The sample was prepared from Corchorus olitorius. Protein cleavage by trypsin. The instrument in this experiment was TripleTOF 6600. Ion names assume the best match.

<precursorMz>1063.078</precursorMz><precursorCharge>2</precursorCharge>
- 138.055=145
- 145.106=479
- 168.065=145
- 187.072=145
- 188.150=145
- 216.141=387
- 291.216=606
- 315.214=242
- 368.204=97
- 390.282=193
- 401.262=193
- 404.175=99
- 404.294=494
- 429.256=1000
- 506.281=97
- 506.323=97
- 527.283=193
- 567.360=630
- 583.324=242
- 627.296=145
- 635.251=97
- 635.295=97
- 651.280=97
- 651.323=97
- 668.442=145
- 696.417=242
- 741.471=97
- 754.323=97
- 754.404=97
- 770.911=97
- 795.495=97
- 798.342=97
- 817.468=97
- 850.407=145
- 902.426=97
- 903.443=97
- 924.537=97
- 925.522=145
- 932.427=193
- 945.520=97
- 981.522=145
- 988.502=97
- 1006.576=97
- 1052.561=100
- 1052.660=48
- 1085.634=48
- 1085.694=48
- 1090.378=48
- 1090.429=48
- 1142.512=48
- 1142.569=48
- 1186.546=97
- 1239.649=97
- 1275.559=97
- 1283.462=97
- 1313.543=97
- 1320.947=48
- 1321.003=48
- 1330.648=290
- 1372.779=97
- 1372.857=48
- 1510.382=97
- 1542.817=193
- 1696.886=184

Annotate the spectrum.
145.106 (intact tag) | 187.072 (DA internal) | 188.150 (a1) | 216.141 (b1) | 291.216 (y1) | 315.214 (b2) | 401.262 (a3) | 404.294 (y2) | 429.256 (b3) | 567.360 (y3) | 583.324 (b5) | 696.417 (b6) | 795.495 (b7) | 924.537 (y6) | 981.522 (y7) | 1052.561 (y8) | 1330.648 (b12) | 1542.817 (y12) | 1696.886 (y14)

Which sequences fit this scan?
(+144.10)-AVNPGLVYDAGEIDYIK(+144.10)
How sure: 0.99

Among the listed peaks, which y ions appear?
y1, y2, y3, y6, y7, y8, y12 and y14.

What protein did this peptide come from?
Peptidase S8/S53 domain-containing protein (COLO4_25547, A0A1R3I1P3), residues 597 to 613.